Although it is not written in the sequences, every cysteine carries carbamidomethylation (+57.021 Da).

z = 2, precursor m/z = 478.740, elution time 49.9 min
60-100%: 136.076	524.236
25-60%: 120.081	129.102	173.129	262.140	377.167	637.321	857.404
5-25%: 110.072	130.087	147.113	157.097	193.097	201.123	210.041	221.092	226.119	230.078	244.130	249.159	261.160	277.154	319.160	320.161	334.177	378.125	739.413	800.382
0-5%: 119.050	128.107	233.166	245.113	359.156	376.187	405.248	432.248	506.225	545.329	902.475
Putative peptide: VGYIFDDK
Reliability: confident, 99%
Modifications: none
Monoisotopic mass: 955.4651 Da
Share of listed intensity explained: 83%
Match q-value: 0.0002
Protein: Stage 0 sporulation protein A homolog (CD630_16880, Q186P5)
Protein positions: 216-223
Residues whose order the peaks leave open: none
Fragment assignments: imm. F = 120.08, a2 = 129.10, y1-17 = 130.09, imm. Y = 136.08, y1 = 147.11, b2 = 157.10, internal GY-28 = 193.10, internal GY = 221.09, internal IF-28 = 233.17, y2-18 = 244.13, y2-17 = 245.11, internal YI-28 = 249.16, internal IF = 261.16, y2 = 262.14, internal YI = 277.15, y5^2+ = 319.16, b3 = 320.16, internal GYI = 334.18, y3-18 = 359.16, internal IFD = 376.19, y3 = 377.17, y4-18 = 506.23, y4 = 524.24, y5 = 637.32, y6 = 800.38, y7 = 857.40
Probably co-isolated: SINDTYGHLLGDK (3+, m/z 478.24): b2 = 201.12, y4 = 432.25, y5 = 545.33, y7 = 739.41, y8 = 902.48

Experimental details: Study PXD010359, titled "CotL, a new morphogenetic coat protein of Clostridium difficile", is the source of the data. Organism of origin: Clostridioides difficile 630. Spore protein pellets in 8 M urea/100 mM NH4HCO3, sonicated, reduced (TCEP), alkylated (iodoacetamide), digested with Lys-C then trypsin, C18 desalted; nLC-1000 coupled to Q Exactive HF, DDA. Sample conditions: strain: 630; material: spores; extract: total spore proteins, urea 8 M. Digestion was done with trypsin. Tandem mass spectra were obtained on Q Exactive HF by means of HCD fragmentation.